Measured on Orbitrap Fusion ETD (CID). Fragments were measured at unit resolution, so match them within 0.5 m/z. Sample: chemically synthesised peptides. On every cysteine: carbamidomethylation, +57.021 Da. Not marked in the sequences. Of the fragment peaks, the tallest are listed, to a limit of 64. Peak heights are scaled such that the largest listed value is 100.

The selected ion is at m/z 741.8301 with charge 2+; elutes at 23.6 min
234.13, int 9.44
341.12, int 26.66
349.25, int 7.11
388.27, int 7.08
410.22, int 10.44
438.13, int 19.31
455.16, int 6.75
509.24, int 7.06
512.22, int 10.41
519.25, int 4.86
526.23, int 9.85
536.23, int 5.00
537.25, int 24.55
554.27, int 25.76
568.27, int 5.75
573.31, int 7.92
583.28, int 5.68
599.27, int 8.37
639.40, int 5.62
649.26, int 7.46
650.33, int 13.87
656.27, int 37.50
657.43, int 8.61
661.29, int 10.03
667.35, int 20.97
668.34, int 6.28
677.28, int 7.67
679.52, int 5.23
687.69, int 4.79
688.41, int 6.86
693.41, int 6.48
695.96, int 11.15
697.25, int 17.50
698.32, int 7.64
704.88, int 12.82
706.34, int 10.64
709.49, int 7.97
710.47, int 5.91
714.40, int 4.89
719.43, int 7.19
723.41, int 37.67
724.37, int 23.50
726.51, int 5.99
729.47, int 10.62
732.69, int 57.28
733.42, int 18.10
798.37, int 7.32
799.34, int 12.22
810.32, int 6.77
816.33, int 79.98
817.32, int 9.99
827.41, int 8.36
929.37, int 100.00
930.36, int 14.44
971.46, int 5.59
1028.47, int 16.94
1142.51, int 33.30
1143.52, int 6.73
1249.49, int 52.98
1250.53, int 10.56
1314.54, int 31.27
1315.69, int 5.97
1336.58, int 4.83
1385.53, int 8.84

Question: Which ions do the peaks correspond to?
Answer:
* 234.13 = y2 +SK
* 349.25 = y3 +D
* 512.22 = y4 +Y
* 599.27 = y5 +S
* 656.27 = y6 +G
* 816.33 = y7 +C
* 929.37 = y8 +I
* 1028.47 = y9 +V
* 1142.51 = y10 +N
* 1314.54 = y12 +GD
* 1385.53 = y13 +A
* 693.41 = y13 2+
* 341.12 = b4
* 455.16 = b5 +N
* 554.27 = b6 +V
* 667.35 = b7 +I
* 827.41 = b8 +C
* 971.46 = b10 +GS
* 1249.49 = b12 +YD
* 1336.58 = b13 +S
* 798.37 = y7-H2O
* 438.13 = b5-NH3
* 536.23 = b6-H2O
* 537.25 = b6-NH3
* 650.33 = b7-NH3
* 810.32 = b8-NH3
* 526.23 = a6
* 799.34 = a8 or y7-NH3
* 732.69 = prec-H2O 2+
* 657.43 = y6 13C
* 668.34 = b7 13C
* 817.32 = y7 13C
* 930.36 = y8 13C
* 1143.52 = y10 13C
* 1250.53 = b12 13C
* 1315.69 = y12 13C

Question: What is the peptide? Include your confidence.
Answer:
1. PAGDNVICGSYDSK (prob. 99%)

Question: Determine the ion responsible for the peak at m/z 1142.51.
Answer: m/z 1142.51: y10, the last 10 residues (NVICGSYDSK), charge 1+.

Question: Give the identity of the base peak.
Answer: Ion: y8. m/z: 929.37. Corresponds to the last 8 residues (ICGSYDSK), charge 1+.